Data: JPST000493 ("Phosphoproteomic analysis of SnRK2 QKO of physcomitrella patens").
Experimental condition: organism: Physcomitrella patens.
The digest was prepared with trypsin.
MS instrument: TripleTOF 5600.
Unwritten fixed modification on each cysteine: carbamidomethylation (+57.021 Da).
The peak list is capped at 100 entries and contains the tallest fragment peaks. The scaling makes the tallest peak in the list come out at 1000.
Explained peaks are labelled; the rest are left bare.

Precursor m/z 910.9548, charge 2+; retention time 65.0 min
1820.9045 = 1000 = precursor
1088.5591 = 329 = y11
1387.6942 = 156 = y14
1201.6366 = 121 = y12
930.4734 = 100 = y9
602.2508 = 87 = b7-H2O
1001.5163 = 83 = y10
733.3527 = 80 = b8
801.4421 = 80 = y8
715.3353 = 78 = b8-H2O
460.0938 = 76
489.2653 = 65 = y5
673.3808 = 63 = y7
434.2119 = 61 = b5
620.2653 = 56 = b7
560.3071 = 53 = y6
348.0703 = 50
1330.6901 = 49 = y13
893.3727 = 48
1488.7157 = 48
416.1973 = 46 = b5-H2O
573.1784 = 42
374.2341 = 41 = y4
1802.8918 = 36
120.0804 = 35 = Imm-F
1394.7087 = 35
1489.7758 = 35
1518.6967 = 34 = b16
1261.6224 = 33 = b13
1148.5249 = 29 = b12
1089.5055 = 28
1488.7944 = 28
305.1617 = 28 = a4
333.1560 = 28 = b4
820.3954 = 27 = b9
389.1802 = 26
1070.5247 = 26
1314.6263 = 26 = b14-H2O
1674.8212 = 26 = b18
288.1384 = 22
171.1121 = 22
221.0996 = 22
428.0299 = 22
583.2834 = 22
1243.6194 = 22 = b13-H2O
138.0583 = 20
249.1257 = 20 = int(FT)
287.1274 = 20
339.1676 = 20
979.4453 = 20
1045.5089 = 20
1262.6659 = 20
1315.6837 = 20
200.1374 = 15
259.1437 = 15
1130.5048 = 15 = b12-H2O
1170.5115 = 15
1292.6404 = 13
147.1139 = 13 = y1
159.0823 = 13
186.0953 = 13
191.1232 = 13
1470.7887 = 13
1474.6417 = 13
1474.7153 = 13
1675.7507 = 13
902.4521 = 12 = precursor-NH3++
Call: GGAFTGEISAEQLADAGVK (secure, 99%)
Mods: none
Chemical formula: C78H125N21O29
Precursor mass error: -0.1 ppm
Intensity explained: 77%
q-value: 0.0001